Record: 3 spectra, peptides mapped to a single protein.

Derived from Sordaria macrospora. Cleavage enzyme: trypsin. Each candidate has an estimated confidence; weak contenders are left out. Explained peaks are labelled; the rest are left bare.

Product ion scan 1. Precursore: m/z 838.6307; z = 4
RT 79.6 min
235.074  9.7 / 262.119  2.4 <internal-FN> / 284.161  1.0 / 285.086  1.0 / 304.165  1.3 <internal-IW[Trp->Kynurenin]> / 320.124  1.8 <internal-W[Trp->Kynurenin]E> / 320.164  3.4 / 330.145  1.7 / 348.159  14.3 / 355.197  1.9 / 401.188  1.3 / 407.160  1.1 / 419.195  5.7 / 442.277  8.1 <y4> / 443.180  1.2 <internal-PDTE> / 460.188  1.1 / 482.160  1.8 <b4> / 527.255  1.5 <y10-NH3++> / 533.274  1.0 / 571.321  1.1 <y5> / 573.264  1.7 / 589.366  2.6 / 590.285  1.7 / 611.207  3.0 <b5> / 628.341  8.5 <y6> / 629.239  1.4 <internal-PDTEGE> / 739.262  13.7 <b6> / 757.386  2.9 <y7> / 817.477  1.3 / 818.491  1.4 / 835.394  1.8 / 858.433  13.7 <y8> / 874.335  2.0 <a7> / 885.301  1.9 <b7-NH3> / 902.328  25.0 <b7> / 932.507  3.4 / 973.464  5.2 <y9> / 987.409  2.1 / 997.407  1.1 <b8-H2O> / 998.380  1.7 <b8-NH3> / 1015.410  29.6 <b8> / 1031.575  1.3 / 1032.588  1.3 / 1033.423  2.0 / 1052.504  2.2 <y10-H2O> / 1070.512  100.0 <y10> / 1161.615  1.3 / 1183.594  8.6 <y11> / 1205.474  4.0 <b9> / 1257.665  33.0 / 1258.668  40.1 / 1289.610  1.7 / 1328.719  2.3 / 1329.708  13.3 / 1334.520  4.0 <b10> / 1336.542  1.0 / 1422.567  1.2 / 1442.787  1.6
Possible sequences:
- HNDDEQYIW[Trp->Kynurenin]ESSAGGTFNIIPDTEGEPLGR (90%)

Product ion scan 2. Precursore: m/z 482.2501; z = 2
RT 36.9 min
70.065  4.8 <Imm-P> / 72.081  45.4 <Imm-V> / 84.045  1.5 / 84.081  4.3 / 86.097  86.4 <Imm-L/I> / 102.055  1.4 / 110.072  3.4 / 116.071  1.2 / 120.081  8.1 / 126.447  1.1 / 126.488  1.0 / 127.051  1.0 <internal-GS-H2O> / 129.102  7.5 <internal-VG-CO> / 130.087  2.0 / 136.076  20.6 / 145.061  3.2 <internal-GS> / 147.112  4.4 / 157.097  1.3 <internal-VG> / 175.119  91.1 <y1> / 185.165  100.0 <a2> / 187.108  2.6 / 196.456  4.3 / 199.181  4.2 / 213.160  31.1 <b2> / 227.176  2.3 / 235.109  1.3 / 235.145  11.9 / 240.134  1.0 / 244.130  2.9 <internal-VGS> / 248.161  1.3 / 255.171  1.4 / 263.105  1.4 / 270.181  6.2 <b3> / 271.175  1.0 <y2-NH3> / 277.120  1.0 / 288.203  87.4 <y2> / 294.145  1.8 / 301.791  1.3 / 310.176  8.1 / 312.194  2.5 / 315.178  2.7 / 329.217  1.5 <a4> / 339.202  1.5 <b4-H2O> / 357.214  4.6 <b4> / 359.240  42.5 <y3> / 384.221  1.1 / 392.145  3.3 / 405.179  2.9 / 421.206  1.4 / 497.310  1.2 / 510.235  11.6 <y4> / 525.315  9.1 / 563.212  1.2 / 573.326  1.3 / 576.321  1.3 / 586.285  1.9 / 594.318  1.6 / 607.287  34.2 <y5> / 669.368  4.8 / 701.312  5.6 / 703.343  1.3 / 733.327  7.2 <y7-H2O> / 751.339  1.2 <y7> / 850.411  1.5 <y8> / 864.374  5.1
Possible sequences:
- LVGSPC[Trioxidation]AIR (90%)

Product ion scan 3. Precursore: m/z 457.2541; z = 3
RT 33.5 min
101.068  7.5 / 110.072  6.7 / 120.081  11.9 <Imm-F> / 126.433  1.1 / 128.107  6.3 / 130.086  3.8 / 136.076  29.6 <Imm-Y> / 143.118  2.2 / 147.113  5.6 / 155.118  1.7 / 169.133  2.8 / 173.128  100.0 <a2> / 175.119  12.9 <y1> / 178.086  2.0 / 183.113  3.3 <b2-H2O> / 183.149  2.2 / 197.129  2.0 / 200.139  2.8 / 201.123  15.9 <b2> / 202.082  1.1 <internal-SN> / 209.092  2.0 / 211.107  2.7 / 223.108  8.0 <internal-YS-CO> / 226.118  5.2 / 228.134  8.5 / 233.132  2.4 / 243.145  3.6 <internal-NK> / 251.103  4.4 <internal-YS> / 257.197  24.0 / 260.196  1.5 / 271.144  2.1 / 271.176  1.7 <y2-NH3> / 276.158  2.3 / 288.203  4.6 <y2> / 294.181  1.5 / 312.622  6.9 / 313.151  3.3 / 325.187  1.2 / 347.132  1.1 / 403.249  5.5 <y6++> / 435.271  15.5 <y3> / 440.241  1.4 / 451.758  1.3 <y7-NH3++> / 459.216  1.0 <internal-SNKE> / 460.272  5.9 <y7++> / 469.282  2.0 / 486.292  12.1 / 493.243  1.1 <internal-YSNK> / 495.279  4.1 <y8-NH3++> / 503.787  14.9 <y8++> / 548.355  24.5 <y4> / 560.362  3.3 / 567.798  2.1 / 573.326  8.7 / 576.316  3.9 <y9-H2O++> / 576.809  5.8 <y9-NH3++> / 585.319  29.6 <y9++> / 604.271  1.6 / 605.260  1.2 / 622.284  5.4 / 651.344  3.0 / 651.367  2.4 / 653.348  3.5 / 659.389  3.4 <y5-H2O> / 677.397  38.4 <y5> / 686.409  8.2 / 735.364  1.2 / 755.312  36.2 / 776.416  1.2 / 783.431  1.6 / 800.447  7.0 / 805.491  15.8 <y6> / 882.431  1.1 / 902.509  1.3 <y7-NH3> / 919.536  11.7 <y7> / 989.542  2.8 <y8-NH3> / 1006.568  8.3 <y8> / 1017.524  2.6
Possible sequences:
- TVYSNKEIFLR (99%)

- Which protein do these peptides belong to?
  Histidine kinase/HSP90-like ATPase domain-containing protein (SMACR_04445, A0A8S8ZWW4).

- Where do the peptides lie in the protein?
  TVYSNKEIFLR (23-33), HNDDEQYIWESSAGGTFNIIPDTEGEPLGR (141-170), LVGSPCAIR (570-578).

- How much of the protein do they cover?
  50/708 residues (7%).